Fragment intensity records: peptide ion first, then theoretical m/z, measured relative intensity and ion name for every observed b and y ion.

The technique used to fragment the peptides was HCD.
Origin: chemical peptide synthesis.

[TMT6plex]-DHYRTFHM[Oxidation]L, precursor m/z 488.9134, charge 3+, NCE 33
132.102 20 y(1)
241.632 20 b(2)^2
279.137 120 y(2)
345.197 230 b(1)
401.214 40 b(4)^2
416.196 10 y(3)
451.738 50 b(5)^2
482.256 40 b(2)
525.272 320 b(6)^2
560.771 40 y(8)^2
593.801 999 b(7)^2
645.319 30 b(3)
667.319 30 b(8)^2
1049.537 20 b(6)

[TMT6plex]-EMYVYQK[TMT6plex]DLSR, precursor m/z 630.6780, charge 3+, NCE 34
175.119 519 y(1)
262.151 70 y(2)
359.213 270 b(1)
375.235 949 y(3)
488.293 40 y(6)^2
490.262 250 y(4)
569.825 110 y(7)^2
619.359 100 y(8)^2
653.317 360 b(3)
700.886 270 b(7)^2
752.385 300 b(4)
758.400 999 b(8)^2
766.411 230 y(10)^2
814.942 100 b(9)^2
847.520 30 y(5)
858.458 290 b(10)^2
915.448 80 b(5)
1043.507 30 b(6)
1138.642 40 y(7)

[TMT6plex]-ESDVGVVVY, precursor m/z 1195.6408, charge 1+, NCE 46
359.213 220 b(1)
446.245 110 b(2)
561.272 999 b(3)
660.340 120 b(4)
717.362 190 b(5)

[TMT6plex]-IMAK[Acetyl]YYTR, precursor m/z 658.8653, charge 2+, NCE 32
175.119 999 y(1)
276.167 110 y(2)
343.254 959 b(1)
358.222 170 b(4)^2
439.230 100 y(3)
439.754 30 b(5)^2
474.295 340 b(2)
545.332 230 b(3)
602.293 100 y(4)
715.437 609 b(4)
772.399 80 y(5)
843.436 180 y(6)
878.501 300 b(5)
974.476 290 y(7)
1041.564 60 b(6)

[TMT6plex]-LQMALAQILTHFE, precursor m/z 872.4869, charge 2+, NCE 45
148.060 30 y(1)
295.129 70 y(2)
343.254 360 b(1)
432.188 90 y(3)
444.235 20 y(7)^2
471.313 579 b(2)
602.353 569 b(3)
673.390 999 b(4)
786.474 629 b(5)
857.512 420 b(6)
985.570 260 b(7)
1098.654 30 b(8)

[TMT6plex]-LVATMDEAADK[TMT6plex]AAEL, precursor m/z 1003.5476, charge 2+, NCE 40
343.254 999 b(1)
442.323 490 b(2)
513.360 270 b(3)
614.407 150 b(4)
745.448 40 b(5)
760.477 160 y(5)
802.442 50 b(11)^2
837.960 20 b(12)^2
860.475 180 b(6)
875.504 40 y(6)
946.541 40 y(7)
989.518 90 b(7)
1017.578 30 y(8)
1060.555 50 b(8)
1131.592 30 b(9)
1146.620 20 y(9)
1246.619 60 b(10)
1261.647 20 y(10)
1564.773 10 y(13)

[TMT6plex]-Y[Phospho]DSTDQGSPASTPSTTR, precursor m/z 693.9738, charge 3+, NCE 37
175.119 140 y(1)
281.153 40 y(5)^2
459.238 220 y(9)^2
464.246 30 y(4)
473.200 70 b(1)
561.299 480 y(5)
588.227 290 b(2)
662.347 140 y(6)
675.259 120 b(3)
749.379 440 y(7)
776.307 170 b(4)
820.416 280 y(8)
891.333 519 b(5)
917.469 999 y(9)
1004.501 60 y(10)
1019.392 150 b(6)
1061.522 80 y(11)
1076.413 90 b(7)
1163.446 50 b(8)

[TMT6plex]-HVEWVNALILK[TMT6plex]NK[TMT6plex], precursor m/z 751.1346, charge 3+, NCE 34
298.174 120 b(3)^2
367.229 999 b(1)
376.276 809 y(1)
391.213 300 b(4)^2
424.292 130 y(3)^2
440.748 170 b(5)^2
466.298 519 b(2)
480.834 170 y(4)^2
490.319 500 y(2)
497.769 300 b(6)^2
533.288 400 b(7)^2
537.376 220 y(5)^2
595.340 869 b(3)
686.458 260 y(8)^2
735.992 190 y(9)^2
781.419 460 b(4)
829.032 210 y(10)^2
847.577 320 y(3)
880.488 260 b(5)
893.553 160 y(11)^2
943.087 230 y(12)^2
960.661 559 y(4)
994.531 280 b(6)
1065.568 310 b(7)
1073.745 360 y(5)
1178.652 230 b(8)
1186.829 240 y(6)
1257.866 140 y(7)
1291.736 100 b(9)
1371.909 280 y(8)
1470.977 160 y(9)
1657.057 130 y(10)

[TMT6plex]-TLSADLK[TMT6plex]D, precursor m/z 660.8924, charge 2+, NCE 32
331.218 400 b(1)
444.302 340 b(2)
491.303 160 y(2)
531.334 180 b(3)
594.374 999 b(7)^2
602.371 110 b(4)
604.387 939 y(3)
717.398 889 b(5)
719.414 160 y(4)
790.451 140 y(5)
830.482 120 b(6)
877.483 330 y(6)
990.567 220 y(7)

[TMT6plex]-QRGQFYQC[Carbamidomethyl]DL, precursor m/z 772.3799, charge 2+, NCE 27
247.129 30 y(2)
358.229 20 b(1)
407.159 100 y(3)
505.274 50 b(6)^2
514.330 20 b(2)
535.218 40 y(4)
569.304 110 b(7)^2
649.319 160 b(8)^2
699.410 20 b(4)
706.833 999 b(9)^2
846.478 50 b(5)
1009.542 70 b(6)
1137.600 70 b(7)
1186.531 20 y(9)